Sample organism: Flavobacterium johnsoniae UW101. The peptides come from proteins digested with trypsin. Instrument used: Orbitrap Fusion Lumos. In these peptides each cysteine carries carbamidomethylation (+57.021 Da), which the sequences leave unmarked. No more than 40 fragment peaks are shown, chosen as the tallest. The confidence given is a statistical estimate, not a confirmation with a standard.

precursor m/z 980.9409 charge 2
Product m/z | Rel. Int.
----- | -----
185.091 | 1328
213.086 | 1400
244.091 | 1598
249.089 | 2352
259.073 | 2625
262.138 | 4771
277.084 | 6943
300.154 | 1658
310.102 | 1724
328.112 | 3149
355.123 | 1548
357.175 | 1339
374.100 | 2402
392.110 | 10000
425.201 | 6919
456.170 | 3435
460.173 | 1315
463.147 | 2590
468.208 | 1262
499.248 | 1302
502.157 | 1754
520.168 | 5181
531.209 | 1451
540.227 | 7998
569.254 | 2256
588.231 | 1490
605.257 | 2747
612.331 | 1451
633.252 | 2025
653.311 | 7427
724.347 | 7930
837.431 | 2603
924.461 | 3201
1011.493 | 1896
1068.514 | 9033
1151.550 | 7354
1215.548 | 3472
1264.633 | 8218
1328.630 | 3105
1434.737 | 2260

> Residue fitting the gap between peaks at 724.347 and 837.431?
The separation is 113.084, consistent with leucine or isoleucine (L/I) at residue mass 113.084.

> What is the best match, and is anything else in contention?
#1 M[Oxidation]EDAGIIM[Oxidation]GSSLALDYDK, probability 99%

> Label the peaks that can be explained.
262.14 = y2, 425.20 = y3, 540.23 = y4, 653.31 = y5, 724.35 = y6, 837.43 = y7, 924.46 = y8, 1011.49 = y9, 1068.51 = y10, 1215.55 = y11, 1328.63 = y12, 277.08 = b2, 392.11 = b3, 463.15 = b4, 520.17 = b5, 633.25 = b6, 1151.55 = y11-CH4SO, 1264.63 = y12-CH4SO, 1434.74 = y14-CH4SO, 213.09 = b2-CH4SO, 259.07 = b2-H2O, 328.11 = b3-CH4SO, 374.10 = b3-H2O, 456.17 = b5-CH4SO, 502.16 = b5-H2O, 569.25 = b6-CH4SO, 249.09 = a2, 605.26 = a6, 244.09 = int(DAG), 300.15 = int(ALD), 357.18 = int(DAGI)

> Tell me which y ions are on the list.
y2, y3, y4, y5, y6, y7, y8, y9, y10, y11 and y12.

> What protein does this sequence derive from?
Transcriptional regulator, AsnC family (Fjoh_2805, A5FG46), residues 46 to 63.

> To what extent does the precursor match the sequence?
Referenced to the computed m/z of 980.9475, the error is -6.8 ppm.

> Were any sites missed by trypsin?
The peptide contains none.